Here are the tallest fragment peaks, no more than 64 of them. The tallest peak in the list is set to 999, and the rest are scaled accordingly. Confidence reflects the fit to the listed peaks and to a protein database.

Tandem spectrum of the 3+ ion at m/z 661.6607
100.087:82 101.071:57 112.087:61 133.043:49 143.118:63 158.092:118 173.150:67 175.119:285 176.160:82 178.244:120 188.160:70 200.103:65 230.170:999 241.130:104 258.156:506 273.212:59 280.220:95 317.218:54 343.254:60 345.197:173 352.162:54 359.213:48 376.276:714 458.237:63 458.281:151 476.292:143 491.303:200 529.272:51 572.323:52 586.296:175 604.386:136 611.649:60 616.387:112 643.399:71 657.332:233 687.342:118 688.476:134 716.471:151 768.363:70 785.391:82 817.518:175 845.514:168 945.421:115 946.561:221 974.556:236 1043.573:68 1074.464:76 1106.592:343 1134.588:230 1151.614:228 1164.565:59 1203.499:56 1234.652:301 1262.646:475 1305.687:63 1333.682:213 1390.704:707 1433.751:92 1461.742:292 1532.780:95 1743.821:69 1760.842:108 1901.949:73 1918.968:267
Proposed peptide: [TMT6plex]-K[TMT6plex]EEEC[Carbamidomethyl]QAGAAEM[Oxidation]R
Confidence in the match: firm
Calculated mass: 1981.9603 Da; Share of listed intensity explained: 66%; Bond coverage: 10 of 12; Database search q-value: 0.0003; Precursor neutral mass: 1981.960 Da; Order not fixed by the main ion series: K1-E2, E11-M12
Explained peaks: y1 +R 175.12; b2 +[TMT6plex]-K[TMT6plex]E 716.47; b3 +E 845.51; b4 +E 974.56; b5 +C[Carbamidomethyl] 1134.59; b6 +Q 1262.65; b7 +A 1333.68; b8 +G 1390.70; b9 +A 1461.74; b10 +A 1532.78; y1-17 158.09; y2-64 258.16; y4-64 458.24; y5-64 529.27; y6-64 586.30; y7-64 657.33; y7-18^2+ 352.16; y8-64 785.39; y9-64 945.42; y10-64 1074.46; y11-64 1203.50; b8-17^2+ 687.34; a2 688.48; a3 817.52; a4 946.56; a5 1106.59; a6 1234.65; a7 1305.69; a9 1433.75; internal AGA 200.10; imm Q 101.07; imm R-17 112.09; imm C(cam) 133.04; intact tag 230.17

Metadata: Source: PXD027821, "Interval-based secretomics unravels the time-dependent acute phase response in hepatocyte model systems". Taxonomy: Homo sapiens. The study measures time-resolved protein secretion of the hepatocyte cell lines HepG2 and HepaRG after acute-phase stimulation with IL1b or IL6, using short serum-free collection windows over several days. It also tests ADAM and matrix metalloprotease inhibitors, such as TAPI-0, for their effect on cell surface shedding. Samples were multiplexed with TMT labels. Sample details: material: secretome (cell culture supernatant). The protein sample was treated with trypsin for digestion. Run on Q Exactive.